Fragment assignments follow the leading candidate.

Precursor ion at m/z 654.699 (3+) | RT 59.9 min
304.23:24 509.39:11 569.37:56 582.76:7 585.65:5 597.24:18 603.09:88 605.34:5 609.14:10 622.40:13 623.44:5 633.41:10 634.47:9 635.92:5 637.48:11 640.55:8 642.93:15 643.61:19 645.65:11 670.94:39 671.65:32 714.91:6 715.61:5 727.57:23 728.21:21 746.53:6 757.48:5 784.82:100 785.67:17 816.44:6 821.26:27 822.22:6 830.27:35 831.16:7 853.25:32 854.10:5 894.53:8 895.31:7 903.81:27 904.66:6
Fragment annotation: 304.23 = y2+ +ER, 633.41 = y5+ +VTE, 746.53 = y6+ +I, 670.94 = y11++, 727.57 = y12++ +I, 784.82 = y13++ +N, 853.25 = y14++ +H, 569.37 = y14+++, 903.81 = y15++ +T, 603.09 = y15+++, 635.92 = y16+++ +V, 609.14 = b11++, 714.91 = b13++ +IV, 830.27 = b15++ +TE, 605.34 = b6-NH3+, 821.26 = b15-H2O++, 509.39 = b5+ or y8++, 622.40 = b6+ or y10++, 894.53 = b16++ or y15-H2O++
Suggested sequence: GVTHNIPLLRDIVTEER [99%]
Formula: C85H144N26O27

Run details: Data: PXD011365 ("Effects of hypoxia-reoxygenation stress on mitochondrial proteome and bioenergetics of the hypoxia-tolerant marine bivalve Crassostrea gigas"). The sample material stems from Magallana gigas. Sample details: material: gill mitochondria. Protein digestion was performed with trypsin. Peptide fragmentation: CID. Fragments were measured at unit resolution, so match them within 0.5 m/z.